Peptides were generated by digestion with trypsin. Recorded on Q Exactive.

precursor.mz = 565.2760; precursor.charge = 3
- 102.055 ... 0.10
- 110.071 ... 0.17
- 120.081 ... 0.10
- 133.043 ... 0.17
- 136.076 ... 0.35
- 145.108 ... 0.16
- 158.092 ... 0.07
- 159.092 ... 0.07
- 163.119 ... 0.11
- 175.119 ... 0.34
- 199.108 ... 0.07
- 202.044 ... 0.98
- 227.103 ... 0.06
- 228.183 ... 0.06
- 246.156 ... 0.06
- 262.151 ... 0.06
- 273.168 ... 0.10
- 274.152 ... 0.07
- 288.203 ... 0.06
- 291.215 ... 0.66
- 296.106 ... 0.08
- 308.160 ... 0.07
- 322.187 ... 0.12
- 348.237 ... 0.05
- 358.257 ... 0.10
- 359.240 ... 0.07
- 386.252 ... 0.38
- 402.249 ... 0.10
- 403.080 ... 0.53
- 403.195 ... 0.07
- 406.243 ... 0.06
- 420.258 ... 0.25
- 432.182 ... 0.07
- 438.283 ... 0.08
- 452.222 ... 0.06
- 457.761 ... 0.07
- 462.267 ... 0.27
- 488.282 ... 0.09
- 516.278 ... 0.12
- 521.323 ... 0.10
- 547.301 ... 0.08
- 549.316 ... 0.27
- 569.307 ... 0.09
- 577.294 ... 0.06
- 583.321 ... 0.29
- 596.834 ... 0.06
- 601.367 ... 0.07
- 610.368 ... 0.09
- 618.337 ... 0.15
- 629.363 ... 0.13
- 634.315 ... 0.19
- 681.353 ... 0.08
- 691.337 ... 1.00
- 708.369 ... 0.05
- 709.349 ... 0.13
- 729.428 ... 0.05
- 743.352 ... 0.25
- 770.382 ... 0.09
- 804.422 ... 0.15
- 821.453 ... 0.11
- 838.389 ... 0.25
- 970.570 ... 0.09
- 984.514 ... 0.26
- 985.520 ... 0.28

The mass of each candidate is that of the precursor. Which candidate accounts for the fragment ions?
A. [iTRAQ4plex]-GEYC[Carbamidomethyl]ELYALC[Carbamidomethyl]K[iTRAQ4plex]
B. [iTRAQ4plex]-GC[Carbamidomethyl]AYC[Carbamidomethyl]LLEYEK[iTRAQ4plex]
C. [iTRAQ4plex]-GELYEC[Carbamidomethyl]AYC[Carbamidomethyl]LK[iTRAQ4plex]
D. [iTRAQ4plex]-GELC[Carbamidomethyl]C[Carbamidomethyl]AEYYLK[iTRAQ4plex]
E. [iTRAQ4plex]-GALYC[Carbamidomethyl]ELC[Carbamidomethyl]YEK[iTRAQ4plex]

E. Matched b and y ions by option: 1 for A, 3 for B, 1 for C, 1 for D and 9 for E.

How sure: 0.99
Peak labels:
ion	m/z
y1 +K[iTRAQ4plex]	291.215
y2 +E	420.258
y3 +Y	583.321
y4 +C[Carbamidomethyl]	743.352
b2 +[iTRAQ4plex]-GA	273.168
b3 +L	386.252
b4 +Y	549.316
b5 +C[Carbamidomethyl]	709.349
b6 +E	838.389
y2-H2O	402.249
b5-H2O	691.337
a3	358.257
a4	521.323
a5	681.353
imm(E)	102.055
imm(C(cam))	133.043
imm(Y)	136.076
whole tag	145.108